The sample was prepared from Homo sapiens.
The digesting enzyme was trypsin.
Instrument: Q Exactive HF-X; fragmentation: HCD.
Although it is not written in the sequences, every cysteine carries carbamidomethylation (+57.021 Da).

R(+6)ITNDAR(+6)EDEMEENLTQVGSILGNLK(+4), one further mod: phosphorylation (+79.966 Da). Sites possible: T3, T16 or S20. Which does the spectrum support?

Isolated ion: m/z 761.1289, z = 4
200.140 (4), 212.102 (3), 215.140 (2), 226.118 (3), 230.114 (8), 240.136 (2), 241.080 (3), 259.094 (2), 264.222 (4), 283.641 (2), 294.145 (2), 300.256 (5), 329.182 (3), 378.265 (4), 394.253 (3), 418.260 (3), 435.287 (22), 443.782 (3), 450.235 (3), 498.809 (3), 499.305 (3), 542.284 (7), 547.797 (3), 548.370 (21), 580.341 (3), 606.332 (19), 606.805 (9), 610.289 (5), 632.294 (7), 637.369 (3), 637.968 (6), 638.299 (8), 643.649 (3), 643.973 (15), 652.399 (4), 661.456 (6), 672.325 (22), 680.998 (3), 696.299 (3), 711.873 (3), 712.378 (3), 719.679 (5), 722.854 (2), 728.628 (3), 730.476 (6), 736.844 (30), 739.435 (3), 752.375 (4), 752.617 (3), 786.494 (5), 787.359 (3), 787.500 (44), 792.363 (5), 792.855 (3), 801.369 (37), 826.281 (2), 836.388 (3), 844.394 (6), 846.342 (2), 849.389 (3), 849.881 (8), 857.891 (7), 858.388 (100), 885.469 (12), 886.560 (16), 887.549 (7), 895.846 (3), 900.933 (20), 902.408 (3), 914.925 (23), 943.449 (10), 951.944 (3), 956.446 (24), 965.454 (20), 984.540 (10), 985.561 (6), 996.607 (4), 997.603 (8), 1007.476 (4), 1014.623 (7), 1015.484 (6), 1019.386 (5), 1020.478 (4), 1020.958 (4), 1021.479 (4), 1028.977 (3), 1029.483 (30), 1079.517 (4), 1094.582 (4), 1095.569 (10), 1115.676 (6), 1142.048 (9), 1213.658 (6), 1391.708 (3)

The fragment evidence, b16+++ at 643.973, b16++ at 965.454 and b17++ at 1029.483, agrees with S20 but not with T16. Judged by b13++ at 801.369, b14++ at 858.388 and b17++ at 1029.483, the fit is to S20 and not to T3. Position of the modification: S20. Written out: R(+6)ITNDAR(+6)EDEMEENLTQVGS(ph)ILGNLK(+4).

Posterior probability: 99%
Annotation: y2 (264.222), y3 (378.265), y4 (435.287), y5 (548.370), y6 (661.456), y8 (885.469), y9 (984.540), y11 (1213.658), b5 (606.332), b9++ (542.284), b10++ (606.805), b11++ (672.325), b12++ (736.844), b13++ (801.369), b14++ (858.388), b15++ (914.925), b15+++ (610.289), b16++ (965.454), b16+++ (643.973), b17++ (1029.483), b18+++ (719.679), y4-NH3 (418.260), y7-H3PO4 (730.476), y8-H3PO4 (787.500), y8-H3PO4++ (394.253), y9-H3PO4 (886.560), y9-H3PO4++ (443.782), y10-H3PO4 (1014.623), y10-H2O (1094.582), y10-NH3 (1095.569), y10-H2O++ (547.797), y11-H3PO4 (1115.676), y13-NH3++ (712.378), y18-NH3++ (1028.977), b13-H2O++ (792.363), b13-NH3++ (792.855), b14-H2O++ (849.389), b14-NH3++ (849.881), b16-H2O++ (956.446), b17-H2O++ (1020.478), b17-NH3++ (1020.958), b20-H3PO4++ (1142.048), int. TQ-H2O (212.102), int. IT (215.140), int. TQ (230.114), int. EE-H2O (241.080), int. EE (259.094), int. ITN (329.182)